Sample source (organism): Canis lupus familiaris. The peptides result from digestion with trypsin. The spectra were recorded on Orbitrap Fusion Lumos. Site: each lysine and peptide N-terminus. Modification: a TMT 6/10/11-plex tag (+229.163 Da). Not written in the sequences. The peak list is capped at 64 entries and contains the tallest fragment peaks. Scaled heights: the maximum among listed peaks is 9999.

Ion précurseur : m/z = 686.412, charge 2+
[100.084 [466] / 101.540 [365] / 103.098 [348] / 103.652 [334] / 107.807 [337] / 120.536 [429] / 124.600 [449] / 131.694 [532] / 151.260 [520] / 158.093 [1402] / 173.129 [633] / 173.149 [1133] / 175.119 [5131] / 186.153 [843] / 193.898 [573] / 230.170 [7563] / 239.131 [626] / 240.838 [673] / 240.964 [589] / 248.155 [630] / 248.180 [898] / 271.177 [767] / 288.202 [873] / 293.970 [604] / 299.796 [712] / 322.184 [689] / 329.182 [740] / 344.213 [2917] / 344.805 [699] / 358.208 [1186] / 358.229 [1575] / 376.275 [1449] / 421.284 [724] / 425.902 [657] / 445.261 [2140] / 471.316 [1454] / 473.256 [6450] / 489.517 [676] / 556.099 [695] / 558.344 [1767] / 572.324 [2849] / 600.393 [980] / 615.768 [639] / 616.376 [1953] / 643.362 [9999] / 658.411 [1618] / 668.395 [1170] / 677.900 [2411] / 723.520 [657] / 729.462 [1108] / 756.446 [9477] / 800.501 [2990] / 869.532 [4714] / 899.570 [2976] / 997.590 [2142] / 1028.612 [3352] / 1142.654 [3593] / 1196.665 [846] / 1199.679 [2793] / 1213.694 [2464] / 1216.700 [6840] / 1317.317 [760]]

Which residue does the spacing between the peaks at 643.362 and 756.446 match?
The interval measures 113.084 and matches leucine or isoleucine (L/I), residue mass 113.084.

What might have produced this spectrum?
NEVAILQSLR
How sure: firm

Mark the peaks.
158.093 is y1-NH3, 175.119 is y1, 230.170 is intact tag, 271.177 is y2-NH3, 288.202 is y2, 329.182 is internal LQS, 344.213 is b1, 358.208 is y3-NH3, 445.261 is a2, 473.256 is b2, 572.324 is b3, 616.376 is y5, 643.362 is b4, 677.900 is p-NH3²⁺, 729.462 is y6, 756.446 is b5, 800.501 is y7, 869.532 is b6, 899.570 is y8, 997.590 is b7, 1028.612 is y9

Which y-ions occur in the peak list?
y1, y2, y5, y6, y7, y8 and y9.

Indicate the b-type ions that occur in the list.
b1, b2, b3, b4, b5, b6 and b7.

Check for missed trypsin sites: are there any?
None.

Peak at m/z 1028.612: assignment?
At m/z 1028.612 the ion is y9, which denotes the last 9 residues (EVAILQSLR), charge 1+.